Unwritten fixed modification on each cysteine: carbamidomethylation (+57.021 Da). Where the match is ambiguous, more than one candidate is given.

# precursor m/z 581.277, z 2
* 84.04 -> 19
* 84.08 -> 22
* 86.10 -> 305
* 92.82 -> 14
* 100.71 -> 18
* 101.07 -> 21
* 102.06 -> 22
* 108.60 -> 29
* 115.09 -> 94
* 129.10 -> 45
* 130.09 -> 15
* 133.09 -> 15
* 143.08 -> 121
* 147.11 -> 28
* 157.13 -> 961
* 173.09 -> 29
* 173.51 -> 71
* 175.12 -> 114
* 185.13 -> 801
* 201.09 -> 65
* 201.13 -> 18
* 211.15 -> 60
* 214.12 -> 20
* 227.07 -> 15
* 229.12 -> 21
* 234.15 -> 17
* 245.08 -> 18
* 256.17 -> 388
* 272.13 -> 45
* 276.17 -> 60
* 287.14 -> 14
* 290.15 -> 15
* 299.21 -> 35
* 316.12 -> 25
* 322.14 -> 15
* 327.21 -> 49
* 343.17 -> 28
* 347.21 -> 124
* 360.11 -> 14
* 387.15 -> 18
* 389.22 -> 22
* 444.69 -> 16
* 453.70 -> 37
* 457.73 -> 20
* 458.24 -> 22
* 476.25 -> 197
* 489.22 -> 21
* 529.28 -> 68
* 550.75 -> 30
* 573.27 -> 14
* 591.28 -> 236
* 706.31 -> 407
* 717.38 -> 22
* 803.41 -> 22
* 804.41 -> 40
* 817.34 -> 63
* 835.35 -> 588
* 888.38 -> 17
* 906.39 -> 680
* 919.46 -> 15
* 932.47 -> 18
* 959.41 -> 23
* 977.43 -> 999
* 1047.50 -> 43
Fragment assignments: imm. E-H2O (84.04), imm. L/I (86.10), imm. E (102.06), int. AA-CO (115.09), int. AA (143.08), a2 (157.13), int. AT (173.09), y1 (175.12), b2 (185.13), int. AE (201.09), int. ED-H2O (227.07), int. ED (245.08), b3 (256.17), int. AAE (272.13), y2 (276.17), y5-H2O²⁺ (287.14), a4 (299.21), int. AED (316.12), b4 (327.21), y3 (347.21), int. EDD (360.11), int. AAED (387.15), y8-H2O²⁺ (444.69), y8²⁺ (453.70), y4-H2O (458.24), y4 (476.25), y9²⁺ (489.22), y5-H2O (573.27), y5 (591.28), y6 (706.31), y7-H2O (817.34), y7 (835.35), y8-H2O (888.38), y8 (906.39), y9-H2O (959.41), y9 (977.43)
Peptide matches:
1. ALAAEDDEATR (prob. 0.99)
Elemental formula: C46H76N14O21
Theoretical neutral mass: 1160.5309 Da
Matched intensity: 90%
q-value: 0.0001
Protein: Importin subunit beta-4 (KAP123, P40069)
Position in protein: 961-971
Protein's organism: Saccharomyces cerevisiae
Measured neutral mass: 1160.539 Da

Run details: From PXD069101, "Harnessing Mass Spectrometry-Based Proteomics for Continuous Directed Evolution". Sample: Saccharomyces cerevisiae. Proteolytic enzyme: trypsin. Ions fragmented via HCD.